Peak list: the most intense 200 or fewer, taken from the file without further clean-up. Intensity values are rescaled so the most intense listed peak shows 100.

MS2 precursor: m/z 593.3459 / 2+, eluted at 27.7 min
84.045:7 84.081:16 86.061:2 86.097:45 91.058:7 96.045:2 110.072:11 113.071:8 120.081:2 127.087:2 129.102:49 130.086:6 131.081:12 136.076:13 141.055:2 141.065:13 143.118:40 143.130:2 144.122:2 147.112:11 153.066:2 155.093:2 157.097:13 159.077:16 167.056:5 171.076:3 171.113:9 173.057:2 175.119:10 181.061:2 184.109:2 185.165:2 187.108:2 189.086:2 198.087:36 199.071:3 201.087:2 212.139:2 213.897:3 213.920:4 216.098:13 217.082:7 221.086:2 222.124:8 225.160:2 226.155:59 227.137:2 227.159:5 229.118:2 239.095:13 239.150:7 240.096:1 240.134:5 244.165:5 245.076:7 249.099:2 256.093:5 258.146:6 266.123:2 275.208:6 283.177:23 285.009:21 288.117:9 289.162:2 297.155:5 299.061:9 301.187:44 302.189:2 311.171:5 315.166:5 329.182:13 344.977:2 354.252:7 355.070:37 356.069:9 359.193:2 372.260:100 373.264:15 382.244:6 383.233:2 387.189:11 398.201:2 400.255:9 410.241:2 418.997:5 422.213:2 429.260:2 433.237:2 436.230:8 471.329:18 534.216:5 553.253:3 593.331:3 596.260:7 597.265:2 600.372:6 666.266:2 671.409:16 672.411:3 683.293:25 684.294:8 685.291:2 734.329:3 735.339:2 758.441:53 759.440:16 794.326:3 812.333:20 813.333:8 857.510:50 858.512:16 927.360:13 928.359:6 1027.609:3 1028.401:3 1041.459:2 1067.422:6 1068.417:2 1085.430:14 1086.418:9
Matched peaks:
84.045 immonium E-H2O
84.081 immonium K-NH3
86.097 immonium L/I
129.102 y1-H2O
130.086 y1-NH3
131.081 a2
141.065 b2-H2O
147.112 y1
159.077 b2
198.087 b3-H2O
216.098 b3
275.208 y2
288.117 int(SAE)
301.187 a4
302.189 a4 isotope
311.171 b4-H2O
329.182 b4
354.252 y3-H2O
372.260 y3
373.264 y3 isotope
387.189 int(VSAE)
410.241 b5-H2O
429.260 y8++
471.329 y4
600.372 y5
671.409 y6
672.411 y6 isotope
758.441 y7
759.440 y7 isotope
857.510 y8
858.512 y8 isotope
1027.609 y10
What it could be: {"GTGIVSAEVPKK": "99%"}
Mods: none; Elemental formula: C52H92N14O17; Mass error: +0.6 ppm; Share of listed intensity explained: 51%; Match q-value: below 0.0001; Order not fixed by the main ion series: G1-T2
Another precursor seems to contribute: VGTDESC(+57.02)FNR, charge 2, m/z 592.75; its peaks: b2 157.097, y1 175.119, b3 258.146, y2 289.162, y3 436.230, y4 596.260, y5 683.293, y6 812.333, y7 927.360, y9 1085.430

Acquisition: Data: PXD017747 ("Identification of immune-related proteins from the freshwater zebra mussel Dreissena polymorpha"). The sample was prepared from Dreissena polymorpha. Proteins were digested with trypsin. These spectra were measured on Q Exactive HF.